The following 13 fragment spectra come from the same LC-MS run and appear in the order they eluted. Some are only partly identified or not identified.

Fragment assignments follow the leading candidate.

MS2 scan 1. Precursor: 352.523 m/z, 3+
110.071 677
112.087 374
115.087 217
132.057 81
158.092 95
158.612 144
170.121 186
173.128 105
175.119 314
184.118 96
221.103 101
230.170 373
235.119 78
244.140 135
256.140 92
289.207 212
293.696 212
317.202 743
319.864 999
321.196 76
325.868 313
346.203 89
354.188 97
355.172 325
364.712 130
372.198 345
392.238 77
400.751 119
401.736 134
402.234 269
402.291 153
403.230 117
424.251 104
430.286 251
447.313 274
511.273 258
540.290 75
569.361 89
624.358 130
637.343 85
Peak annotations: nothing assigned
Suggested sequence: not identified
Precursor neutral mass: 1054.547 Da

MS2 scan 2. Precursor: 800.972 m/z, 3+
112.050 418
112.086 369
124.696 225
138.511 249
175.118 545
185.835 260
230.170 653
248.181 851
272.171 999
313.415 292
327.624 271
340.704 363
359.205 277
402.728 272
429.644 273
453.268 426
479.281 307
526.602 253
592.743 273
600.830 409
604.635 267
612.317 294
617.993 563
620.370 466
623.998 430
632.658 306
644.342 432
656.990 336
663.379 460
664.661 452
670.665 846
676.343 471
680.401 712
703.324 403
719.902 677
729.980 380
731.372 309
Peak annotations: nothing assigned
Suggested sequence: not identified
Precursor neutral mass: 2399.894 Da

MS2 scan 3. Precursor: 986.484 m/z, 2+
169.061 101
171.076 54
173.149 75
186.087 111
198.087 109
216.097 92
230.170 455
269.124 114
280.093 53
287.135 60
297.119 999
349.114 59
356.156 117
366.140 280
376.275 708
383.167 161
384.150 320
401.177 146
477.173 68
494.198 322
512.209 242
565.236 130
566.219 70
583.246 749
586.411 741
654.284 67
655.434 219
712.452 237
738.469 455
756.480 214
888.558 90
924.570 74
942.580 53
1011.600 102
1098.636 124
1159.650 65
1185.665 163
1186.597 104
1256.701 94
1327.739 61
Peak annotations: nothing assigned
Suggested sequence: unidentified
Precursor neutral mass: 1970.953 Da

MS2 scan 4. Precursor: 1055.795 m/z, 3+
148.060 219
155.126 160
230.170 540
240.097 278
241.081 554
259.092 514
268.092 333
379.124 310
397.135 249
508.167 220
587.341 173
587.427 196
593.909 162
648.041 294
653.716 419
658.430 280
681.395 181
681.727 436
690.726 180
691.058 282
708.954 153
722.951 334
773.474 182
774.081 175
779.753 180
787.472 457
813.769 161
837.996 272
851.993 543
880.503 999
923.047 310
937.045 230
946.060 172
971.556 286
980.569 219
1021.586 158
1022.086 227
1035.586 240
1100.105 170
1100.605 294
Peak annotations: nothing assigned
Suggested sequence: unidentified
Precursor neutral mass: 3164.363 Da

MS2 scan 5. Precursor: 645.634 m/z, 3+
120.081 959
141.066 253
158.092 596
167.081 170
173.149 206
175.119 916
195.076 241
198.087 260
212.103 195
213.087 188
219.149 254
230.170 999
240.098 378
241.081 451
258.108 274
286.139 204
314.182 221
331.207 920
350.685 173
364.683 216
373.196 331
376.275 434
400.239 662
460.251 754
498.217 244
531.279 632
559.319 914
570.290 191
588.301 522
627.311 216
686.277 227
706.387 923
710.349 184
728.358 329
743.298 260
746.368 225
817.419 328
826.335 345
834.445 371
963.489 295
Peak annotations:
175.12	y1
460.25	y4
531.28	y5
158.09	y1-NH3
588.30	y6
286.14	internal GVE
570.29	y6-H2O
Suggested sequence: [+42.0106]-M[+15.9949]GRGARVPS[+79.9663]EAPGAGVER, 0.45
Precursor neutral mass: 1933.880 Da

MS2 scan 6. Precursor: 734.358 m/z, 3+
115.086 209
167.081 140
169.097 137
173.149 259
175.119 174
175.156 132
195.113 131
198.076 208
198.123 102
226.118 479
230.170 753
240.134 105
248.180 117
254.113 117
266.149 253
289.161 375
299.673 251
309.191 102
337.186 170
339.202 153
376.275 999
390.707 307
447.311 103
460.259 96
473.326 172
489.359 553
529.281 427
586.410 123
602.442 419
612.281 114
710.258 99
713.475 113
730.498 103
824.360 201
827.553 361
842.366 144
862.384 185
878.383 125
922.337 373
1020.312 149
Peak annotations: nothing assigned
Suggested sequence: unknown
Precursor neutral mass: 2200.052 Da

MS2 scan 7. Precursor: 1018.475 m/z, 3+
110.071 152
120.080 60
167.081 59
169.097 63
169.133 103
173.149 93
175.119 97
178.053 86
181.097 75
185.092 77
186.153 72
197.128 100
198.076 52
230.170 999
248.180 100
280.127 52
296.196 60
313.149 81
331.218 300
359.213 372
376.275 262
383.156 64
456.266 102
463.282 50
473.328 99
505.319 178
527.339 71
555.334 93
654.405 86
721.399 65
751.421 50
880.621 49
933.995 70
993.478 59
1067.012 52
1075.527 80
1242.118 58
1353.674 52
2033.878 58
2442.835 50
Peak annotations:
230.17	intact tag
359.21	b1
331.22	a1
376.28	y1
505.32	y2
456.27	b2
555.33	b3
654.41	b4
527.34	a3
721.40	y4
296.20	internal PVV
Suggested sequence: [+229.1629]-EPVVAT[+79.9663]VALTEARDSDS[+79.9663]SDTDEK[+229.1629], 0.15 or [+229.1629]-EPVVAT[+79.9663]VALTEARDS[+79.9663]DSSDTDEK[+229.1629], 0.15 or [+229.1629]-EPVVAT[+79.9663]VALTEARDSDSS[+79.9663]DTDEK[+229.1629], 0.15 or [+229.1629]-EPVVAT[+79.9663]VALT[+79.9663]EARDSDSSDTDEK[+229.1629], 0.10
Too few site-determining ions to place the modification firmly.
Precursor neutral mass: 3052.403 Da

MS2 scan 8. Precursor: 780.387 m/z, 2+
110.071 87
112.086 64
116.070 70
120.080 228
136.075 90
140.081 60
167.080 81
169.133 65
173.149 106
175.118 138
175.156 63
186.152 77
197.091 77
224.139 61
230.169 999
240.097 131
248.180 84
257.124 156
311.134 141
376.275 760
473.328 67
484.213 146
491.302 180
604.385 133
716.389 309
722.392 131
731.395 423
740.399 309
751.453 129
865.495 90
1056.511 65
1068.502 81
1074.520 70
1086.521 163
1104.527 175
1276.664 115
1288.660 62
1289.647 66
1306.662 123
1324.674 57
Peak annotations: nothing assigned
Suggested sequence: none found
Precursor neutral mass: 1558.759 Da

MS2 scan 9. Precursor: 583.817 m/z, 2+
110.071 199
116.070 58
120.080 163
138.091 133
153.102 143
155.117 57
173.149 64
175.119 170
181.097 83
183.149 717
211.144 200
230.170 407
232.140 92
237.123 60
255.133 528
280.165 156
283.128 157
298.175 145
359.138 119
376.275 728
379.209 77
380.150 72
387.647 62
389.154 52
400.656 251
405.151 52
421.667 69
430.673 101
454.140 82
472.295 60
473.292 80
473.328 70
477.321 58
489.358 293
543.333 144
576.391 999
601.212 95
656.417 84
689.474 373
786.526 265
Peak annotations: nothing assigned
Suggested sequence: no peptide assigned
Precursor neutral mass: 1165.619 Da

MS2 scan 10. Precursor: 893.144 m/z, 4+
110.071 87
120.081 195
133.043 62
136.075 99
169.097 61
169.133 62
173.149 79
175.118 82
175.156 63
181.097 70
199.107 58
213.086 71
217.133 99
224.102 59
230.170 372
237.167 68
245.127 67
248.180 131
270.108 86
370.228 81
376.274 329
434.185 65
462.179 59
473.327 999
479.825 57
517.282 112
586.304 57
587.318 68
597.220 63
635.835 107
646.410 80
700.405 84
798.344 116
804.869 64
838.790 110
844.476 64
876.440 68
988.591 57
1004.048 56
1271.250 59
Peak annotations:
473.33	y2
230.17	intact tag
376.27	y1
120.08	imm F
635.84	y9^2
217.13	internal FP-CO
270.11	b3-H2O
213.09	internal PD
181.10	internal PT-H2O
876.44	y5
237.17	y2^2
245.13	internal FP
133.04	imm C(cam)
169.10	internal PA
462.18	internal PFGC[+57.0215]
199.11	internal PT
Suggested sequence: [+42.0106]-ASSSGSS[+79.9663]PRPAPDENEFPFGC[+57.0215]PPTVC[+57.0215]QDPK[+229.1629], 0.25 or [+42.0106]-AS[+79.9663]SSGSSPRPAPDENEFPFGC[+57.0215]PPTVC[+57.0215]QDPK[+229.1629], 0.10 or [+42.0106]-ASS[+79.9663]SGSSPRPAPDENEFPFGC[+57.0215]PPTVC[+57.0215]QDPK[+229.1629], 0.10 or [+42.0106]-ASSSGS[+79.9663]SPRPAPDENEFPFGC[+57.0215]PPTVC[+57.0215]QDPK[+229.1629], 0.05
Too few site-determining ions to place the modification firmly.
Precursor neutral mass: 3568.547 Da

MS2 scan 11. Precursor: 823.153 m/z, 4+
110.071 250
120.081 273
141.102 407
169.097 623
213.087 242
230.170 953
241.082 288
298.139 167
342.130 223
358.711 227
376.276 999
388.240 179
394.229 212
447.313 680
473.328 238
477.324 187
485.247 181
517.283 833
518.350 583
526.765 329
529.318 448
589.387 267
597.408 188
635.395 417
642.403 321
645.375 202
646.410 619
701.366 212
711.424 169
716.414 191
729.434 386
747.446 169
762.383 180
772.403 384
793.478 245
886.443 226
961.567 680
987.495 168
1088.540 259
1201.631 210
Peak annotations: nothing assigned
Suggested sequence: unknown
Precursor neutral mass: 3288.583 Da

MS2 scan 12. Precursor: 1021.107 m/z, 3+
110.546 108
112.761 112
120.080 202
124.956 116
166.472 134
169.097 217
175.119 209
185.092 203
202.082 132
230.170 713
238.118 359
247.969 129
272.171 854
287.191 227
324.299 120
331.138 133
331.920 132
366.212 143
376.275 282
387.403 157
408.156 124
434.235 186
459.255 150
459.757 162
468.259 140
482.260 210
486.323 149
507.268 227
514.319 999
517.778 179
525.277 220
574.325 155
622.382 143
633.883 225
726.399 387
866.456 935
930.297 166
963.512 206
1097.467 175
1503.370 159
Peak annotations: nothing assigned
Suggested sequence: no reliable match
Precursor neutral mass: 3060.299 Da

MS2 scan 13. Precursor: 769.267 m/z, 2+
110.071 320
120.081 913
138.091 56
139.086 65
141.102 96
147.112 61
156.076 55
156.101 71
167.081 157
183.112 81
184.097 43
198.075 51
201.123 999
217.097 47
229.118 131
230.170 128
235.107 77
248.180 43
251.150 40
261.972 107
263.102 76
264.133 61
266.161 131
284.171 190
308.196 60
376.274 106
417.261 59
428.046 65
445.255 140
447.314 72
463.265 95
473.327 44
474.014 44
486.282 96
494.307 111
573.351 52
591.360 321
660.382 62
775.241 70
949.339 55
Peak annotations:
230.17	intact tag
Suggested sequence: [+229.1629]-T[+79.9663]C[+57.0215]SDY[+79.9663]SEMR, 0.15 or [+229.1629]-T[+79.9663]C[+57.0215]S[+79.9663]DYSEMR, 0.10 or [+229.1629]-TC[+57.0215]S[+79.9663]DY[+79.9663]SEMR, 0.10 or [+229.1629]-T[+79.9663]C[+57.0215]SDYS[+79.9663]EMR, 0.05
Too few site-determining ions to place the modification firmly.
Precursor neutral mass: 1536.519 Da

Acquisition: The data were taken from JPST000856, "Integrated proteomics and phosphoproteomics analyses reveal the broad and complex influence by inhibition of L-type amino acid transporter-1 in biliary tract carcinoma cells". Origin (species): Homo sapiens. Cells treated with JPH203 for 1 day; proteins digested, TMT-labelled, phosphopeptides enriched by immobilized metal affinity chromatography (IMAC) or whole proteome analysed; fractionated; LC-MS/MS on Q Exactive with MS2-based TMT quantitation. Experimental condition: strain: HuCCT1; material: biliary tract cancer cells; extract: IMAC phosphopeptide enrichment. Proteins were digested with trypsin. Mass spectrometer: Q Exactive.